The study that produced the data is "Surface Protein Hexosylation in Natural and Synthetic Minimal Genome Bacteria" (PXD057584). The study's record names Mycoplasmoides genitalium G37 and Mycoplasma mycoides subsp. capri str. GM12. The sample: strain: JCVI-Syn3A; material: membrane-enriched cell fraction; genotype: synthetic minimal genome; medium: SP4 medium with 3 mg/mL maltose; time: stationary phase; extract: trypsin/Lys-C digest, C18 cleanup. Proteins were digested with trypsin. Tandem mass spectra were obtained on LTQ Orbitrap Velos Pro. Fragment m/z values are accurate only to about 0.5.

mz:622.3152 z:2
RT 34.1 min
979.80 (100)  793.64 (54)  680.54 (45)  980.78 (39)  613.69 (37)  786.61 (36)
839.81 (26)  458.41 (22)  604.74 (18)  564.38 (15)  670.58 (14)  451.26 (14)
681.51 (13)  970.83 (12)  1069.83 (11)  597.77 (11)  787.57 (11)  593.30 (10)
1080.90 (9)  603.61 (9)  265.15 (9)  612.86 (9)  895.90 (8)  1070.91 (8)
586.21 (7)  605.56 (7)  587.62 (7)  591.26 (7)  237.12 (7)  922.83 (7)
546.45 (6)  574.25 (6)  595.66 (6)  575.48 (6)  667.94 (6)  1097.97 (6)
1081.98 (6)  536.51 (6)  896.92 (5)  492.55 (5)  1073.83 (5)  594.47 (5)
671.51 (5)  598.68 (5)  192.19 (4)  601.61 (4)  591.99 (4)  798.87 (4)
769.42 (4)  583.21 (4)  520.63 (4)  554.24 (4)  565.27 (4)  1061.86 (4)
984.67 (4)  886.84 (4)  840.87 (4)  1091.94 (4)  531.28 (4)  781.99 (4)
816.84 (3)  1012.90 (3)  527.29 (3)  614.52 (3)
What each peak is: 492.55 [y4], 593.30 [y5], 680.54 [y6], 793.64 [y7], 979.80 [y9], 1080.90 [y10], 265.15 [b2], 451.26 [b4], 564.38 [b5], 984.67 [b9], 546.45 [b5-H2O], 237.12 [a2], 613.69 [prec-H2O^2], 565.27 [b5 13C], 594.47 [y5 13C], 681.51 [y6 13C], 980.78 [y9 13C], 1081.98 [y10 13C]
Interpretation: YTGEISTTMLK
Match probability: 99%
Alternative assignments: none close
Modifications: none | Chemical formula: C54H90N12O19S | Calculated mass: 1242.6166 Da | Precursor mass error: -0.6 ppm | Termini: one end was not made by the enzyme